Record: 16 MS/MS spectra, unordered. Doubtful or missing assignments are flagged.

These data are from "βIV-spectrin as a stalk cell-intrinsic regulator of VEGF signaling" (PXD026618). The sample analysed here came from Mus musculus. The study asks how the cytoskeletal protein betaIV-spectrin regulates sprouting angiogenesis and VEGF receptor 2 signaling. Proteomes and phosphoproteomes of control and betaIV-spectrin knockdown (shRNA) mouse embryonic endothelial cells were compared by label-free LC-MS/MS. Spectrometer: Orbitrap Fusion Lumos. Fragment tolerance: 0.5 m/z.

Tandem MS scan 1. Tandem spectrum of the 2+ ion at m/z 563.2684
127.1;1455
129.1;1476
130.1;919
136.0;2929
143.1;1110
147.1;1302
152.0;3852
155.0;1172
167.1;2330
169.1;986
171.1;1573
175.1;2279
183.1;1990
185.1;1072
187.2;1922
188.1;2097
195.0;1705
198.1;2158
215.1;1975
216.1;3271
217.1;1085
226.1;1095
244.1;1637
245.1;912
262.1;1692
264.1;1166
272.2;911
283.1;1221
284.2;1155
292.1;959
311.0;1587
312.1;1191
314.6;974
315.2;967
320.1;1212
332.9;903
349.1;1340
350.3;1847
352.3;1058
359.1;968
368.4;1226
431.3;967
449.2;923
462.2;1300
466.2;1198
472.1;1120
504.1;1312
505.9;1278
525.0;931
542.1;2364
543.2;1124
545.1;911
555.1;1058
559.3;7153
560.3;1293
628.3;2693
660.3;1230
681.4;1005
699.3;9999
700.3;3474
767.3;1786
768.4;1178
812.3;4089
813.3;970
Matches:
1. NTLAS(ph)PLSSR - 99%
Modifications: phosphorylation on S5; Molecular formula: C43H77N14O19P; Calculated mass: 1124.5227 Da; Species: Mus musculus
Fragment matches:
175.1 → y(1)
188.1 → a(2)
198.1 → b(2)-18
216.1 → b(2)
244.1 → y(2)-18
262.1 → y(2)
311.0 → b(3)-18
349.1 → y(3)
462.2 → y(4)
559.3 → y(5)
560.3 → y(5)+i
628.3 → y(6)-98
699.3 → y(7)-98
700.3 → y(7)-98+i
812.3 → y(8)-98
813.3 → y(8)-98+i

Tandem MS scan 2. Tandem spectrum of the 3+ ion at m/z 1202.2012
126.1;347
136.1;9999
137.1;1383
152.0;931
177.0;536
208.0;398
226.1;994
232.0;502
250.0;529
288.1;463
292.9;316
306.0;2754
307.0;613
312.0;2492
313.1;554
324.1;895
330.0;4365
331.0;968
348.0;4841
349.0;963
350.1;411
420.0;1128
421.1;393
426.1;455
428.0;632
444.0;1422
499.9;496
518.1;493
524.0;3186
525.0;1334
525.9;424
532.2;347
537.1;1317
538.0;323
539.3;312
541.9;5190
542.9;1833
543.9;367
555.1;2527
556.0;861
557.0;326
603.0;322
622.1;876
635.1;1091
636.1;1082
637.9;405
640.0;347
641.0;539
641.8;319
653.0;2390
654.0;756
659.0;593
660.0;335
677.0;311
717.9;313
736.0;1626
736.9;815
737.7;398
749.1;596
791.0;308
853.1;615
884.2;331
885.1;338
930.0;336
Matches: unknown

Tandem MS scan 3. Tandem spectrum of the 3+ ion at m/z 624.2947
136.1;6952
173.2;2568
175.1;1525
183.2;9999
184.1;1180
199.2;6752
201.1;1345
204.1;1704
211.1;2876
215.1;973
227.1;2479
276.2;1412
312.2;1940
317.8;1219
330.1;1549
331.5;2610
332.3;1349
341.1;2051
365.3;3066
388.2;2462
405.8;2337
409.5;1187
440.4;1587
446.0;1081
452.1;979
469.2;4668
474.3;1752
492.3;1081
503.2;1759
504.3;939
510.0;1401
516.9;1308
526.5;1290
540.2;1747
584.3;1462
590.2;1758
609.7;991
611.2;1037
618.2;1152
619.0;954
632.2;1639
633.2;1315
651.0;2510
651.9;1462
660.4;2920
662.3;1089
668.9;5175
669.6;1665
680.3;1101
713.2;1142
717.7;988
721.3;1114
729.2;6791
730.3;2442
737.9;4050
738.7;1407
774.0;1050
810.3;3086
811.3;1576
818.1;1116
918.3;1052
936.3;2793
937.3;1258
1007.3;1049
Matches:
1. LIPITGGNAGS(ph)PEDQHGK - 99%
Modifications: phosphorylation on S11; Molecular formula: C76H124N23O30P; Calculated mass: 1869.8622 Da; Species: Mus musculus
Fragment matches:
199.2 → a(2)
204.1 → y(2)
227.1 → b(2)
341.1 → y(3)
405.8 → y(7)^2
452.1 → y(4)-17
469.2 → y(4)
584.3 → y(5)
668.9 → y(14)-98^2
713.2 → y(6)
717.7 → y(14)^2
774.0 → y(16)-98^2 or y(15)^2
810.3 → y(7)
811.3 → y(7)+i
936.3 → y(9)-98
937.3 → y(9)-98+i

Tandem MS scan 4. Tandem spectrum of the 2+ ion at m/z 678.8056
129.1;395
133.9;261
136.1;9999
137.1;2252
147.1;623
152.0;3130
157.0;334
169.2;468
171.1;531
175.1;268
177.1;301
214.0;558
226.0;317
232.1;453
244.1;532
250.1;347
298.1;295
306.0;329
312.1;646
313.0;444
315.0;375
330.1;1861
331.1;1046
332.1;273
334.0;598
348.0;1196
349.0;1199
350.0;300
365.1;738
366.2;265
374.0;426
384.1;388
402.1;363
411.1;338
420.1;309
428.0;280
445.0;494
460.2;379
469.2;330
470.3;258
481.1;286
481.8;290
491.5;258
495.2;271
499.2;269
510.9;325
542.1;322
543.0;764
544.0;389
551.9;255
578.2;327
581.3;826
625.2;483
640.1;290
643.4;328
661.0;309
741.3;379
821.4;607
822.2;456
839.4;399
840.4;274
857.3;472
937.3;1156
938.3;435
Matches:
1. SSGSTPVTAASS(ph)PK - 75%
2. SSGSTPVTAAS(ph)SPK - 20%
The doubt is over which residue is modified.
Species: Mus musculus
Fragment matches (best match):
129.1 → y(1)-18
157.0 → b(2)-18
175.1 → b(2)
214.0 → b(3)-18
232.1 → b(3)
244.1 → y(2)
402.1 → b(5)-18
411.1 → y(3)
420.1 → b(5)
499.2 → b(6)-18
643.4 → y(7)-98
741.3 → y(7)
839.4 → y(9)-98
937.3 → y(9)
938.3 → y(9)+i

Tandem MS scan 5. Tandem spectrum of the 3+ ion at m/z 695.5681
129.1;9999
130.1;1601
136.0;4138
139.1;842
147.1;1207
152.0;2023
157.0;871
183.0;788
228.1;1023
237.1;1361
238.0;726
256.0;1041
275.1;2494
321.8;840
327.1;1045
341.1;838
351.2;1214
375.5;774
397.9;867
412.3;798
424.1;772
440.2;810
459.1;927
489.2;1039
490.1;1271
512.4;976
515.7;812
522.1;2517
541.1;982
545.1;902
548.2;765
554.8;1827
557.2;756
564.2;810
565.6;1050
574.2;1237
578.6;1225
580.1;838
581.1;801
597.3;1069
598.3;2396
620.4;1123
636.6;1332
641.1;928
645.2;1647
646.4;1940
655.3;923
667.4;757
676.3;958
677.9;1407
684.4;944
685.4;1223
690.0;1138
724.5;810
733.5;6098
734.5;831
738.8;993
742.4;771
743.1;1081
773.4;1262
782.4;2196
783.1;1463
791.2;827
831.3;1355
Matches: no confident match

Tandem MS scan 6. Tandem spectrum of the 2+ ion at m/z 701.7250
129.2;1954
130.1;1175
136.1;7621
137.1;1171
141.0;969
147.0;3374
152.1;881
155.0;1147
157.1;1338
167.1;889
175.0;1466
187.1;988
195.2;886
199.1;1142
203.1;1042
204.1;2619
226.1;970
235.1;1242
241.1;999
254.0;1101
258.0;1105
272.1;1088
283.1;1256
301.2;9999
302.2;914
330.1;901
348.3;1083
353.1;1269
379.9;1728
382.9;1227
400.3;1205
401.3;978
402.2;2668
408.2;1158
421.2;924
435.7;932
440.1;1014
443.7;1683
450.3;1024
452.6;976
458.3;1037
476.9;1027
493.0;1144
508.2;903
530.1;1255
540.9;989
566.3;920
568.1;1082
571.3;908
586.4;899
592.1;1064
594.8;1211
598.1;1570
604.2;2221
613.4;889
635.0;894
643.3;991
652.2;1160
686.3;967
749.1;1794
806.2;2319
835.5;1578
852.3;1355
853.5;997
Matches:
1. SDS(ph)EGS(ph)DYTPGK - 45%
2. SDS(ph)EGSDYT(ph)PGK - 20%
3. S(ph)DSEGS(ph)DYTPGK - 10%
4. SDSEGS(ph)DY(ph)TPGK - 10%
The doubt is over which residue is modified.
Species: Mus musculus
Fragment matches (best match):
136.1 → Y immonium
147.0 → y(1)
175.0 → a(2)
187.1 → y(2)-17
203.1 → b(2)
204.1 → y(2)
272.1 → b(3)-98
283.1 → y(3)-18
301.2 → y(3)
402.2 → y(4)
458.3 → b(5)-98

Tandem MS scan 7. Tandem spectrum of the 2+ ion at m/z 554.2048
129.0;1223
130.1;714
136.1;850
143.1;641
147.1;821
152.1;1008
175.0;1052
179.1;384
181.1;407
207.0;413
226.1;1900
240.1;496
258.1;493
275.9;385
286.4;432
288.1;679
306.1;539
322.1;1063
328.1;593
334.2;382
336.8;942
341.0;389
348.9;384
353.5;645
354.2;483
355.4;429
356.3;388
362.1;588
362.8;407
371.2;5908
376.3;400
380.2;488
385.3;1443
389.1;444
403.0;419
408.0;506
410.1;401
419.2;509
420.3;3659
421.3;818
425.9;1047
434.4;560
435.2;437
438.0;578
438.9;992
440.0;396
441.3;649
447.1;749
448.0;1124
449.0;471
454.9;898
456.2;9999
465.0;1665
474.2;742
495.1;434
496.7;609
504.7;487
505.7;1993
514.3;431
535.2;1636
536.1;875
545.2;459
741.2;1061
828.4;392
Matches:
1. AVS(ph)HS(ph)GSFR - 60%
2. AVS(ph)HSGS(ph)FR - 35%
The doubt is over which residue is modified.
Species: Mus musculus
Fragment matches (best match):
143.1 → a(2)
175.0 → y(1)
240.1 → b(3)-98
322.1 → y(2)
336.8 → y(6)-98^2
420.3 → y(7)-98^2
505.7 → prec-98^2
535.2 → y(5)-98

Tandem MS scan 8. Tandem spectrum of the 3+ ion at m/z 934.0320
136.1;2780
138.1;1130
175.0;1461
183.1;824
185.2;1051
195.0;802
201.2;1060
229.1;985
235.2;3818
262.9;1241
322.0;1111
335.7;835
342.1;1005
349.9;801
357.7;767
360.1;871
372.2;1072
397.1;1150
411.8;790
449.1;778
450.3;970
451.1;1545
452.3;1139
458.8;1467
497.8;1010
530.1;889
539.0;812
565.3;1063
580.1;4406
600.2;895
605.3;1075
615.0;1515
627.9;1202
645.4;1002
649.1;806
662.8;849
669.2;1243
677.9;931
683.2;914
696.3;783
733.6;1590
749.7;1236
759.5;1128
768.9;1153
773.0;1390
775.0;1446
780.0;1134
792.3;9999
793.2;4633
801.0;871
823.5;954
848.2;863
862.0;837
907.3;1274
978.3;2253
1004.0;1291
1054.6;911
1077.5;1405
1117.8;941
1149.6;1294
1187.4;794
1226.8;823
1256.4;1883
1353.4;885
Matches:
1. DFSSQDS(ph)FDDELDAAVADPDEFER - 55%
2. DFSS(ph)QDSFDDELDAAVADPDEFER - 30%
3. DFS(ph)SQDSFDDELDAAVADPDEFER - 10%
The doubt is over which residue is modified.
Species: Mus musculus
Fragment matches (best match):
175.0 → y(1)
235.2 → a(2)
262.9 → b(2)
322.0 → a(3)
349.9 → b(3)
449.1 → b(8)-98^2
451.1 → y(3)
580.1 → y(4)
733.6 → b(12)^2
792.3 → y(6)
793.2 → y(6)+i
907.3 → y(7)
978.3 → y(8)
1077.5 → y(9)
1353.4 → b(11)

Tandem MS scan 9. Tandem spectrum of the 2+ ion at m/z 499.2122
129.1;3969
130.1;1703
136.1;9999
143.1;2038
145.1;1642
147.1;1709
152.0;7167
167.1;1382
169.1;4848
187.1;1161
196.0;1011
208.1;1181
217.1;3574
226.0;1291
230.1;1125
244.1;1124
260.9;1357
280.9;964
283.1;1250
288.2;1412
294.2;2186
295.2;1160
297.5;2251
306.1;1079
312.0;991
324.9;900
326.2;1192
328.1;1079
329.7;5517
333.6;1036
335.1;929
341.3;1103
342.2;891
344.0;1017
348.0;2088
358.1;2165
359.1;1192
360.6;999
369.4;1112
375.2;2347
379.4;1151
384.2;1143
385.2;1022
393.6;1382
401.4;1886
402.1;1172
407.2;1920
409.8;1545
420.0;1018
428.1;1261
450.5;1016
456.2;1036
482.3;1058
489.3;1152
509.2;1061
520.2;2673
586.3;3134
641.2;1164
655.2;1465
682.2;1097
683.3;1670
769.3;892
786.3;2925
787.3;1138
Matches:
1. IMS(ph)PNNNK - 99%
Modifications: phosphorylation on S3; Molecular formula: C37H65N12O16PS; Calculated mass: 996.4100 Da; Species: Mus musculus
Fragment matches:
129.1 → y(1)-18
147.1 → y(1)
217.1 → a(2)
375.2 → y(3)
384.2 → a(3)
489.3 → y(4)
509.2 → b(4)
586.3 → y(5)
655.2 → y(6)-98
786.3 → y(7)-98
787.3 → y(7)-98+i

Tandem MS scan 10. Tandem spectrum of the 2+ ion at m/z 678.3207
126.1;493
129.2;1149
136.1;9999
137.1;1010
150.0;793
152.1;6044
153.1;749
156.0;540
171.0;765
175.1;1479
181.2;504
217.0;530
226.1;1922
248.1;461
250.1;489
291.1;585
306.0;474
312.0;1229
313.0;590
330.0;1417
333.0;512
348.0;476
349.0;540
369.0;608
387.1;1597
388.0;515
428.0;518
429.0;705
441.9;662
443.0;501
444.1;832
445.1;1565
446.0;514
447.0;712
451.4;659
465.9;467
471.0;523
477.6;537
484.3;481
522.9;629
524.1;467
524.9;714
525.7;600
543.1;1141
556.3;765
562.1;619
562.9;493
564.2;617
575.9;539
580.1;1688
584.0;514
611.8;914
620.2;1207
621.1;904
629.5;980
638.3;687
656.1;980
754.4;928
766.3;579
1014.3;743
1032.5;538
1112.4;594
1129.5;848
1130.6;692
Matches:
1. KPTFQLSS(ph)PDR - 85%
2. KPTFQLS(ph)SPDR - 10%
The doubt is over which residue is modified.
Modifications: phosphorylation on S8; Molecular formula: C56H91N16O21P; Calculated mass: 1354.6282 Da; Species: Mus musculus
Fragment matches (best match):
175.1 → y(1)
226.1 → b(2)
387.1 → y(3)
388.0 → y(3)+i
441.9 → y(7)^2
543.1 → y(5)-98
629.5 → prec-98^2
656.1 → y(6)-98
754.4 → y(6)
1032.5 → y(9)-98
1112.4 → y(9)-18
1129.5 → y(10)-98

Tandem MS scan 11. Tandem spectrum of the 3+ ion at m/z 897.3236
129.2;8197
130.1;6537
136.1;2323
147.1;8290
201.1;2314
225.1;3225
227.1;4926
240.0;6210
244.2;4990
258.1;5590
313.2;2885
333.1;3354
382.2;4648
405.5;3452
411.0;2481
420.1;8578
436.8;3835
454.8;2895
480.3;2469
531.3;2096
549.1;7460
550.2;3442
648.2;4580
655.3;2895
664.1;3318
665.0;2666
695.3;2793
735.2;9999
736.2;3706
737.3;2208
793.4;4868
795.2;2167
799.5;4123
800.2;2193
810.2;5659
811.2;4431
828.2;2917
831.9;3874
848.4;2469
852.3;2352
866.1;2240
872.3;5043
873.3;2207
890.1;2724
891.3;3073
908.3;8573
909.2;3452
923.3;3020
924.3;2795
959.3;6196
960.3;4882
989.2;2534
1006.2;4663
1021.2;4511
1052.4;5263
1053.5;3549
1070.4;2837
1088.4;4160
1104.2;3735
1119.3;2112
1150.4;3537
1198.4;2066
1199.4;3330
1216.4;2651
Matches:
1. SRS(ph)S(ph)S(ph)EDDIEQQESHSVESGEK - 98%
Modifications: phosphorylation on S3, phosphorylation on S4 and phosphorylation on S5; Molecular formula: C95H155N30O55P3; Calculated mass: 2688.9467 Da; Species: Mus musculus
Fragment matches:
147.1 → y(1)
244.2 → b(2)
313.2 → b(3)-98
333.1 → y(3)
411.0 → b(3)
420.1 → y(4)
436.8 → y(8)^2
480.3 → y(9)^2
549.1 → y(5)
550.2 → y(5)+i
648.2 → y(6)
735.2 → y(7)
736.2 → y(7)+i
866.1 → b(13)^2
872.3 → y(8)
873.3 → y(8)+i
891.3 → prec-18^3
959.3 → y(9)
989.2 → b(7)
1006.2 → b(8)-98
1070.4 → y(10)-18
1088.4 → y(10)
1104.2 → b(8)
1119.3 → b(9)-98
1198.4 → y(11)-18
1216.4 → y(11)

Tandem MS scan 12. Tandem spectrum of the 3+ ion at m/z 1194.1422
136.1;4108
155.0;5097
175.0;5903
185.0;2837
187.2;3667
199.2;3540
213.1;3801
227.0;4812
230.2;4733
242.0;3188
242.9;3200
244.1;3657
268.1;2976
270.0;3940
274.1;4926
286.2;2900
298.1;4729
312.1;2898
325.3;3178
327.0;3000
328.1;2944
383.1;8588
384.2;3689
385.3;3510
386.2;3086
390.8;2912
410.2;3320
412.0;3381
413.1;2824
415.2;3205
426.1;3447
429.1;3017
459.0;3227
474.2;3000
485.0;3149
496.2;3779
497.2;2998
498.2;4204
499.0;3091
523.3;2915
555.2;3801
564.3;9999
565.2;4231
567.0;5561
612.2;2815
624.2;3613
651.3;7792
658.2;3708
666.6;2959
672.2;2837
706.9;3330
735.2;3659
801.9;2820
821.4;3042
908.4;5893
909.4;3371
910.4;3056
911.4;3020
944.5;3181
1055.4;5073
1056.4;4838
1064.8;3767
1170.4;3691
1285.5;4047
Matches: unknown

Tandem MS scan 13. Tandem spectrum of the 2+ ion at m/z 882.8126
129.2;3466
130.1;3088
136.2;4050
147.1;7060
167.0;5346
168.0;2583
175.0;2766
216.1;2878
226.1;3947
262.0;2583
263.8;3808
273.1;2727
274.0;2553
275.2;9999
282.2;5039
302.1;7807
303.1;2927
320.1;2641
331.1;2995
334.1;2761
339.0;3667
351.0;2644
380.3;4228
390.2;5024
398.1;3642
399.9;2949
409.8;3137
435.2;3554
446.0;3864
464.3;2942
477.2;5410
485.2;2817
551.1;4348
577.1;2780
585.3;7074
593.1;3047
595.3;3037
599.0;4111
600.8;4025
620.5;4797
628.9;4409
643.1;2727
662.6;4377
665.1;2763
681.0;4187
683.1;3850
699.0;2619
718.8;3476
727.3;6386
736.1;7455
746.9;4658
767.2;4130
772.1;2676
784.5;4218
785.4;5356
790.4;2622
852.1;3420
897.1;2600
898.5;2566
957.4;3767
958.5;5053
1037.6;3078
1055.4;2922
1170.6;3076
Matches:
1. SY(ph)S(ph)PDGKES(ph)PSDKK - 35%
2. SY(ph)S(ph)PDGKESPS(ph)DKK - 30%
3. S(ph)YS(ph)PDGKES(ph)PSDKK - 15%
4. S(ph)YS(ph)PDGKESPS(ph)DKK - 15%
The doubt is over which residue is modified.
Species: Mus musculus
Fragment matches (best match):
147.1 → y(1)
275.2 → y(2)
331.1 → b(2)
390.2 → y(3)
399.9 → b(3)-98
477.2 → y(4)
577.1 → b(4)-18
767.2 → b(6)
790.4 → y(13)-98^2
957.4 → y(9)-98
1055.4 → y(9)
1170.6 → y(10)

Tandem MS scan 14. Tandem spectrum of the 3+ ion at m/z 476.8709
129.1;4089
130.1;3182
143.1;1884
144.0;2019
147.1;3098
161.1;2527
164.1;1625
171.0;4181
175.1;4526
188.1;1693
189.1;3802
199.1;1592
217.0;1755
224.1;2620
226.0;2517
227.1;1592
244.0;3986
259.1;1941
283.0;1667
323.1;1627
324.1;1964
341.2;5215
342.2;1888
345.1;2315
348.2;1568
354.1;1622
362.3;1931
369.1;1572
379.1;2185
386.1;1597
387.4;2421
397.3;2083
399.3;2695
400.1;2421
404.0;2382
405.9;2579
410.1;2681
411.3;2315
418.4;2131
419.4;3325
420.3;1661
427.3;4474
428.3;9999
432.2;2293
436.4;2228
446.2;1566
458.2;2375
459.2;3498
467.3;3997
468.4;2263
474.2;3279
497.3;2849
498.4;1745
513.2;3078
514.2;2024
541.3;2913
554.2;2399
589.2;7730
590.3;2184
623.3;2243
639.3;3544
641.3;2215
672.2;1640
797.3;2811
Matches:
1. KPPSGSSTDES(ph)TR - 65%
2. KPPSGSSTDEST(ph)R - 25%
The doubt is over which residue is modified.
Fragment matches (best match):
175.1 → y(1)
259.1 → y(2)-17
323.1 → b(3)
345.1 → y(3)-98
410.1 → b(4)
467.3 → b(5)
474.2 → y(4)-98
589.2 → y(5)-98
590.3 → y(5)-98+i
641.3 → b(7)

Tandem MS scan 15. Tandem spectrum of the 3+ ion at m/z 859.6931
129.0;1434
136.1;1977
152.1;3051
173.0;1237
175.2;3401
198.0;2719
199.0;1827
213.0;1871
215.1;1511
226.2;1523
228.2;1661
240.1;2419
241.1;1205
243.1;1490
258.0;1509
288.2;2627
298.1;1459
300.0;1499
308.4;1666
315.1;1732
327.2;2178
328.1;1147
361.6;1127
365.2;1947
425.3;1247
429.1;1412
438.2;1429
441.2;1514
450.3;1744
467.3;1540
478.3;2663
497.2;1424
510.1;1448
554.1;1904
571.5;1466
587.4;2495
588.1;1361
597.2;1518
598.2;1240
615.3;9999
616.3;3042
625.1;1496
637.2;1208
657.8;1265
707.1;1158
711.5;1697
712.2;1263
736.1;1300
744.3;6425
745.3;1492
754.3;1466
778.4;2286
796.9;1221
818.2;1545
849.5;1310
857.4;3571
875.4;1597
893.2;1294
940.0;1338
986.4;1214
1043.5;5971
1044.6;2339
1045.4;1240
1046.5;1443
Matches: not identified

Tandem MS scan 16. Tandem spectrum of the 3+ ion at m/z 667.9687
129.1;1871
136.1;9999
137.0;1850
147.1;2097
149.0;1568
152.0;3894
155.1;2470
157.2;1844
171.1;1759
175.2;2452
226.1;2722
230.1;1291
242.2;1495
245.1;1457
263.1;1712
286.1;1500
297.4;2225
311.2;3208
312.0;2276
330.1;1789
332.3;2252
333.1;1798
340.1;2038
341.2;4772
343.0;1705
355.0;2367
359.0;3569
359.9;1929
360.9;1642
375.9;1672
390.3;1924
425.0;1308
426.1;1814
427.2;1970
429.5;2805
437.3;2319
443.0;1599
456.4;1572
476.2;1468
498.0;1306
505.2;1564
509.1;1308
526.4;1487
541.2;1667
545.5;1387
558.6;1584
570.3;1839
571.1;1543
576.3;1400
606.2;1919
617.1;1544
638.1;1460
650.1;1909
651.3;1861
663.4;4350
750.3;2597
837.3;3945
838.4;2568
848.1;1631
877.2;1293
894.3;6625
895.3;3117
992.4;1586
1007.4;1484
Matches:
1. EDNLSLPGAIGSSGS(ph)FSQR - 95%
2. EDNLSLPGAIGSSGSFS(ph)QR - 5%
The doubt is over which residue is modified.
Modifications: phosphorylation on S15; Molecular formula: C80H129N24O34P; Calculated mass: 2000.8841 Da; Species: Mus musculus
Fragment matches (best match):
157.2 → y(1)-18
175.2 → y(1)
245.1 → b(2)
341.2 → b(3)-18
359.0 → b(3)
390.3 → y(3)
541.2 → b(5)-18
606.2 → y(5)-98
617.1 → y(13)-98^2 or y(12)^2
650.1 → b(14)^2
663.4 → y(6)-98
750.3 → y(7)-98
837.3 → y(8)-98
838.4 → y(8)-98+i
992.4 → y(9)